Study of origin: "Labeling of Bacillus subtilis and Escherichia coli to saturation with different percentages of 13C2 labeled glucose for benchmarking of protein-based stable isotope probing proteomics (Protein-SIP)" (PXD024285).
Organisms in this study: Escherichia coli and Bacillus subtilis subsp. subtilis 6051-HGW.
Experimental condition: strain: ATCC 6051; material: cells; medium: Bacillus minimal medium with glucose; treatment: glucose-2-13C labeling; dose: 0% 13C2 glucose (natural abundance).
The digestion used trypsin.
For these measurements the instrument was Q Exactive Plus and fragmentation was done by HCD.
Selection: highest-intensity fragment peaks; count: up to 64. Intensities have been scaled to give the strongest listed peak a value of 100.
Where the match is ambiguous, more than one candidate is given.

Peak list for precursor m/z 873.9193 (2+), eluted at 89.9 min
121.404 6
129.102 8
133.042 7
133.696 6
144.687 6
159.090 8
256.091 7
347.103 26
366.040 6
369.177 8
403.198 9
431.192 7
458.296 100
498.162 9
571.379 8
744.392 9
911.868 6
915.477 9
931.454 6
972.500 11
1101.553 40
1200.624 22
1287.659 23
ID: GEC[+57.0215]LSVWNDDIPLTK
P(correct): 99%
Modifications: carbamidomethylation on C3
Precursor mass error: -3.1 ppm
Share of listed intensity explained: 73%
Bonds covered: 7 of 14
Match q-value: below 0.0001
From protein: Glycine oxidase (thiO, O31616)
Taxon: Bacillus subtilis
Measured neutral mass: 1745.824 Da
Residues the ladder does not order: G1-C3, N8-D10, P12-K15
Identified fragments: 129.102 y1-H2O; 133.042 immonium C(cam); 159.090 immonium W; 347.103 b3; 458.296 y4; 571.379 y5; 915.477 y8; 1101.553 y9; 1200.624 y10; 1287.659 y11